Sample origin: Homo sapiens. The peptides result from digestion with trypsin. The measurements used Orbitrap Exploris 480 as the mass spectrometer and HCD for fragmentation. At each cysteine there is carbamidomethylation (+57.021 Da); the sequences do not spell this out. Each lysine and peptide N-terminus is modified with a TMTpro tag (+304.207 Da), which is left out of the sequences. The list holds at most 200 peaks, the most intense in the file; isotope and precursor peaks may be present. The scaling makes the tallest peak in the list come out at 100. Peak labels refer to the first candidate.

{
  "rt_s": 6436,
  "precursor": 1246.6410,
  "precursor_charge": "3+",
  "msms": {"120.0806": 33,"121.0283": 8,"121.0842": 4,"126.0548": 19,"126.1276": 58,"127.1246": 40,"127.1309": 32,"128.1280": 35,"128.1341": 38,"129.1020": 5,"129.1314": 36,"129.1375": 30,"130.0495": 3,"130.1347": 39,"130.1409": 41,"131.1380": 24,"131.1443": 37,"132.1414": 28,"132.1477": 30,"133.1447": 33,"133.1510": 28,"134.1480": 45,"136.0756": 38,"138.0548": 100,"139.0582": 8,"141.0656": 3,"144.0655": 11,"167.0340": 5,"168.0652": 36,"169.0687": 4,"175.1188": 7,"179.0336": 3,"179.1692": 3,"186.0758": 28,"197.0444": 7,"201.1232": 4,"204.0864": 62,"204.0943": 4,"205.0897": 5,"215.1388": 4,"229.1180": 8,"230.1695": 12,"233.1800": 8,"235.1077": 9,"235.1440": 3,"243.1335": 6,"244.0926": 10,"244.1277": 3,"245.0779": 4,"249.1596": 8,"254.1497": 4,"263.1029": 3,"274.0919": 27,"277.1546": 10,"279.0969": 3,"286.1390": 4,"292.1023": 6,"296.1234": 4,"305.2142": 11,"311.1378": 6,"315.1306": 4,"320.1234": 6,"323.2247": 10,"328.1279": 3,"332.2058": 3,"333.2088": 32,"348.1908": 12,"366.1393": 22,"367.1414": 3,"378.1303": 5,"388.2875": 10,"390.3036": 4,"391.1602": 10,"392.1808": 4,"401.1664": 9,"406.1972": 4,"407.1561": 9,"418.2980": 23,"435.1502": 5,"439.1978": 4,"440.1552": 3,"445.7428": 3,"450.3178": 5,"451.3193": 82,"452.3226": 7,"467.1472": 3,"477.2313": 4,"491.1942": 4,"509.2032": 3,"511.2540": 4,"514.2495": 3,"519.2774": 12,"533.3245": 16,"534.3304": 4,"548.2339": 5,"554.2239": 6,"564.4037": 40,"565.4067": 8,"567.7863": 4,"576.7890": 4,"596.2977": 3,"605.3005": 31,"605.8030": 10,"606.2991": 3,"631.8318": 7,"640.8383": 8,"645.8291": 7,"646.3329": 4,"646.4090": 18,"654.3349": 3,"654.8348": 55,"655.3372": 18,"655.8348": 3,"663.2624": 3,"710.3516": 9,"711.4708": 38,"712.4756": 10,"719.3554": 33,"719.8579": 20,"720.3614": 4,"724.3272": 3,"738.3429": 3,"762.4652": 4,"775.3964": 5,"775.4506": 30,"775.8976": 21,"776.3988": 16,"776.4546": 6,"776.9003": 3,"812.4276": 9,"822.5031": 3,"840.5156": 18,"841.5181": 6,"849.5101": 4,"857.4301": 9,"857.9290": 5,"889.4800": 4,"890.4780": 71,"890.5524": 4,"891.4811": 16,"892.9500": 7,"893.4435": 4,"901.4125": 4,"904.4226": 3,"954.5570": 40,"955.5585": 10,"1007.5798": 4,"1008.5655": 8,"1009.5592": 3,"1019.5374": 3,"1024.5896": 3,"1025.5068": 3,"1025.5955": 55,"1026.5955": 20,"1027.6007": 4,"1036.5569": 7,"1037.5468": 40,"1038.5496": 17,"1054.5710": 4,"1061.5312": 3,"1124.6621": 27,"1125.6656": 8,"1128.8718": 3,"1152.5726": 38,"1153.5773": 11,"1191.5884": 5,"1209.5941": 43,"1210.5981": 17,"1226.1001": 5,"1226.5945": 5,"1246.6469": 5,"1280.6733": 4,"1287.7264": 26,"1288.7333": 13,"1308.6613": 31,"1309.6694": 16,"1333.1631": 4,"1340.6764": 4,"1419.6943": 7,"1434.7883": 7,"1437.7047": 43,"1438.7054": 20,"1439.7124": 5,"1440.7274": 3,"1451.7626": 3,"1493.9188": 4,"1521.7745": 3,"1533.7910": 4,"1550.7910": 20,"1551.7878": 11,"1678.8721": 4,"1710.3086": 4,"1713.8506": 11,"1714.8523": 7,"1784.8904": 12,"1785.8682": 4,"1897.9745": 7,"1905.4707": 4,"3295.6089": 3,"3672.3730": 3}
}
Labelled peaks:
451.3193 y1
564.4037 y2
711.4708 y3
840.5156 y4
954.5570 y5
1025.5955 y6
1124.6621 y7
1287.7264 y8
1434.7883 y9
418.2980 b1
533.3245 b2
646.4090 b3
775.4506 b4
890.4780 b5
1037.5468 b6
1152.5726 b7
1209.5941 b8
1308.6613 b9
1437.7047 b10
1550.7910 b11
1713.8506 b12
1784.8904 b13
1897.9745 b14
822.5031 y4-H2O
1007.5798 y6-H2O
1008.5655 y6-NH3
1019.5374 b6-H2O
1191.5884 b8-H2O
1419.6943 b10-H2O
390.3036 a1
1280.6733 a9
1246.6469 p+++
201.1232 int DL-CO
215.1388 int LE-CO
229.1180 int DL
235.1077 int YA
243.1335 int LE
244.0926 int DQ
245.0779 int ED
249.1596 int LY-CO
263.1029 int DF
277.1546 int LY
279.0969 int YD
286.1390 int GVE
311.1378 int FY
315.1306 int ANE
320.1234 int FN(deam)G
348.1908 int LYA
378.1303 int DFN(deam)
391.1602 int DQF
392.1808 int LYD
401.1664 int N(deam)GVE
406.1972 int ELY
407.1561 int YDQ
435.1502 int DFN(deam)G
439.1978 int QFY
477.2313 int ELYA
511.2540 int YALY
554.2239 int YDQF
120.0806 imm F
136.0756 imm Y
305.2142 tag ion
126.1276 reporter
127.1246 reporter
127.1309 reporter
128.1280 reporter
128.1341 reporter
129.1314 reporter
129.1375 reporter
130.1347 reporter
130.1409 reporter
131.1380 reporter
131.1443 reporter
132.1414 reporter
132.1477 reporter
133.1447 reporter
133.1510 reporter
134.1480 reporter
121.0842 imm F M+1
452.3226 y1 M+1
534.3304 b2 M+1
565.4067 y2 M+1
712.4756 y3 M+1
776.4546 b4 M+1
841.5181 y4 M+1
891.4811 b5 M+1
955.5585 y5 M+1
1026.5955 y6 M+1
1027.6007 y6 M+2
1038.5496 b6 M+1
1125.6656 y7 M+1
1153.5773 b7 M+1
1210.5981 b8 M+1
1288.7333 y8 M+1
1309.6694 b9 M+1
1438.7054 b10 M+1
1439.7124 b10 M+2
1440.7274 b10 M+3
1551.7878 b11 M+1
1714.8523 b12 M+1
Possible identities: {"IDLEDFN(deam)GVELYALYDQFYVANEFLK": "99%"}
Modifications: deamidation on N7
Molecular formula: C164[13C]14H259N31[15N]4O52
Calculated mass: 3736.9049 Da
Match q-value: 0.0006
Protein: Fibroleukin (FGL2, Q14314)
Position in protein: 302-327
Taxon: Homo sapiens
Order not shown by the fragments: Y15-Q17